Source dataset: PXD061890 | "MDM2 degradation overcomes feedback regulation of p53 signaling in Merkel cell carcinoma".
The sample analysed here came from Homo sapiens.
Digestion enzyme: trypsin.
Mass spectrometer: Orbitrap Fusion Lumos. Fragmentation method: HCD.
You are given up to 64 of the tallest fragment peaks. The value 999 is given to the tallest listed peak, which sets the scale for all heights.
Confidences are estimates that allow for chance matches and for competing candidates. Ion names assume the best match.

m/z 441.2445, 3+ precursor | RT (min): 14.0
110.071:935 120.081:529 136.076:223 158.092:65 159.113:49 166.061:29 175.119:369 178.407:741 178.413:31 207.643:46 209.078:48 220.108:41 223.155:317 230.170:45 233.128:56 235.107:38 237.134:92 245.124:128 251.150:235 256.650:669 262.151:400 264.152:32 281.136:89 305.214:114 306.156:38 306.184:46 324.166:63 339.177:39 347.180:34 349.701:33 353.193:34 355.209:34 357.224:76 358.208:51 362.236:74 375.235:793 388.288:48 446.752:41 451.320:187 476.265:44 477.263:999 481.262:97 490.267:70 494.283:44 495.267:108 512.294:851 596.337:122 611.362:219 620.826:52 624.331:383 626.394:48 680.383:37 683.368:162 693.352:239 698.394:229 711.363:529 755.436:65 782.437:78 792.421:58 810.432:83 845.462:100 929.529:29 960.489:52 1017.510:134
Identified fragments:
477.263	b2
110.071	immonium H
512.294	y4
375.235	y3
256.650	y4++
120.081	immonium F
711.363	b4
262.151	y2
624.331	b3
175.119	y1
223.155	internal-HI-CO
693.352	b4-H2O
251.150	internal-HI
698.394	y6
611.362	y5
683.368	a4
245.124	y2-NH3
596.337	a3
305.214	intact tag
495.267	y4-NH3
845.462	y7
237.134	internal-VH
810.432	b5
782.437	a5
357.224	y3-H2O
362.236	b1
158.092	y1-NH3
324.166	internal-SVH
792.421	b5-H2O
960.489	y8
358.208	y3-NH3
306.184	y5++
494.283	y4-H2O
235.107	internal-FS
306.156	internal-SVH-H2O
680.383	y6-H2O
349.701	y6++
Possible sequences:
* (tmtpro)-GDFSVHISR (confidence 99%)
Mods: a TMTpro tag on the N-terminus
Calculated monoisotopic mass: 1320.7111 Da
Error: +0.4 ppm
Intensity explained: 80%
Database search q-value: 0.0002
Taxon: Homo sapiens
Order not shown by the fragments: none